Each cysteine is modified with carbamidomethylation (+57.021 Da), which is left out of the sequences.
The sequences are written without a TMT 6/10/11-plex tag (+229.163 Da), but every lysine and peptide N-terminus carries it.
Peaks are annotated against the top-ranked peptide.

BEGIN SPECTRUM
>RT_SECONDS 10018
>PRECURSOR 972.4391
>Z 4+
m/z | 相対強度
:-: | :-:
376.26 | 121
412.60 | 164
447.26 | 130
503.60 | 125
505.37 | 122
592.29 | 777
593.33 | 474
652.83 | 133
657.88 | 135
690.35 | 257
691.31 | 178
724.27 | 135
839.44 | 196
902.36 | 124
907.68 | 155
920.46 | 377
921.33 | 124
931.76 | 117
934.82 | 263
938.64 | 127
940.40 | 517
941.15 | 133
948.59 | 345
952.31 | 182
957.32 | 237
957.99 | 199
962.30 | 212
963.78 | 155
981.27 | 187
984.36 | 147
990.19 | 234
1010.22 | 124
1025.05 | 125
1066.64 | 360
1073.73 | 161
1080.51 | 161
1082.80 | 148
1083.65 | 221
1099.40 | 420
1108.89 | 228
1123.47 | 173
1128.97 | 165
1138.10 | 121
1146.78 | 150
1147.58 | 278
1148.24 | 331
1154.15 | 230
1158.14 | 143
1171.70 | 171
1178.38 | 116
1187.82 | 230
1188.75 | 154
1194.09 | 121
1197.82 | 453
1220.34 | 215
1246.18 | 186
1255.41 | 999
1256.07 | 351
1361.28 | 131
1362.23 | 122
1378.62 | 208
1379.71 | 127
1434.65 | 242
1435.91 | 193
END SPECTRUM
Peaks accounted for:
- y1, 376.26
- y2, 505.37
- y3, 592.29
- b6 or b12^2, 724.27
- y6-H2O, 902.36
- y6, 920.46
- y6 M+1, 921.33
- b17^2, 931.76
- b18-H3PO4^2, 940.40
- b19^2, 1082.80
- b21-H3PO4^2, 1148.24
- b21^2, 1197.82
- y20^2, 1220.34
- b22-H2O^2, 1246.18
- b22^2, 1255.41
- b24^2, 1361.28
- y10, 1378.62
- y10 M+1, 1379.71
- b25^2, 1434.65
Rank 1: ASAGHAVS(+79.97)ITQDDGGADDWETDPDFVNDVSEK (uncertain) / AS(+79.97)AGHAVSITQDDGGADDWETDPDFVNDVSEK (outside chance) / ASAGHAVSIT(+79.97)QDDGGADDWETDPDFVNDVSEK (outside chance)
The doubt is over which residue is modified.
Protein's organism: Mus musculus | Observed mass: 3885.727 Da

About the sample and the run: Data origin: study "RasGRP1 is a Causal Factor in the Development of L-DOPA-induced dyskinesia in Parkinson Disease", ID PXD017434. The sample was sourced from Mus musculus. Conditions of this sample: material: striatum; treatment: L-DOPA; extract: phosphopeptide enrichment (Fe-NTA). Peptides were generated by digestion with trypsin. Instrument used: Orbitrap Fusion. Fragmentation used: CID. Fragment m/z values are accurate only to about 0.5.